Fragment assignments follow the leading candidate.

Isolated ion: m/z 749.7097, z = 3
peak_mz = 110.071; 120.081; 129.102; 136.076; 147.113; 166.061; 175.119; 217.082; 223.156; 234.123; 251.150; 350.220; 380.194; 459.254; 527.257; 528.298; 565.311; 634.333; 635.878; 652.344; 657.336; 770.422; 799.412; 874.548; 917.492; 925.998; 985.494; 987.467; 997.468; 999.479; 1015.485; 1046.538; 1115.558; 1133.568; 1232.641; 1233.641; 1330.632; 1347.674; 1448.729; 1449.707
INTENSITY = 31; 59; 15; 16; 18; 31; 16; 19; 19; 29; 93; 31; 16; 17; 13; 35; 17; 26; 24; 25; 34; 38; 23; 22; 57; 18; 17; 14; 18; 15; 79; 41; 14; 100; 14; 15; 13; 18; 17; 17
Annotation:
  147.113 y1
  528.298 y4
  657.336 y5
  770.422 y6
  917.492 y7
  459.254 y7^2
  1046.538 y8
  1133.568 y9
  1232.641 y10
  1347.674 y11
  1448.729 y12
  251.150 b2
  350.220 b3
  565.311 b5
  652.344 b6
  799.412 b7
  1015.485 b9
  1330.632 b12
  985.494 b17^2
  129.102 y1-H2O
  1115.558 y9-H2O
  634.333 b6-H2O
  997.468 b9-H2O
  223.156 a2
  217.082 internal TD
  380.194 internal LEH
  110.071 immonium H
  120.081 immonium F
  1233.641 y10 iso1
Peptide matches: {"IHVNTSFTDVSEFLEHLMK": "99%"}
Matched intensity: 81%
Precursor neutral mass: 2246.107 Da

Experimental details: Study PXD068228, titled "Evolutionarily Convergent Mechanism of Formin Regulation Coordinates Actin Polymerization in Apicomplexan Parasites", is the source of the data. This sample is of Toxoplasma gondii ME49 origin. The sample: strain: ME49; extract: in-gel tryptic digest. Protease for the digest: trypsin. Acquisition was done on Orbitrap Eclipse.